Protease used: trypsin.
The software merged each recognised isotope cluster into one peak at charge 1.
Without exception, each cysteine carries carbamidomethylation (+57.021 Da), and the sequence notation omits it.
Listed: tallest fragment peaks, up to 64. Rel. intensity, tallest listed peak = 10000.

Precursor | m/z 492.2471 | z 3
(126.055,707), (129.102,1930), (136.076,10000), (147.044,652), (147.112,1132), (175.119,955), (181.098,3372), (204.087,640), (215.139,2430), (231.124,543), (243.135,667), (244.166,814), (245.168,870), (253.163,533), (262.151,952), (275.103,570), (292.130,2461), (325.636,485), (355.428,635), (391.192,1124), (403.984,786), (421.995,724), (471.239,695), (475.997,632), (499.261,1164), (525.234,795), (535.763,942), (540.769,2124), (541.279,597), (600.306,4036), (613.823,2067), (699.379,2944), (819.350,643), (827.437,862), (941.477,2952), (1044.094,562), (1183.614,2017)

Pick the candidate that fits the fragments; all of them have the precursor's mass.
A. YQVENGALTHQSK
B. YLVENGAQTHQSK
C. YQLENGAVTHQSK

Choice C, YQLENGAVTHQSK. Matched b and y ions: 6 for A, 3 for B and 10 for C.

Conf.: 99%
Assignments: y1 (147.112), y4 (499.261), y5 (600.306), y6 (699.379), y8 (827.437), y9 (941.477), y9++ (471.239), y10++ (535.763), y11 (1183.614), b2 (292.130), y1-H2O (129.102), b2-NH3 (275.103), internal LE-CO (215.139), internal LE (243.135), imm Y (136.076)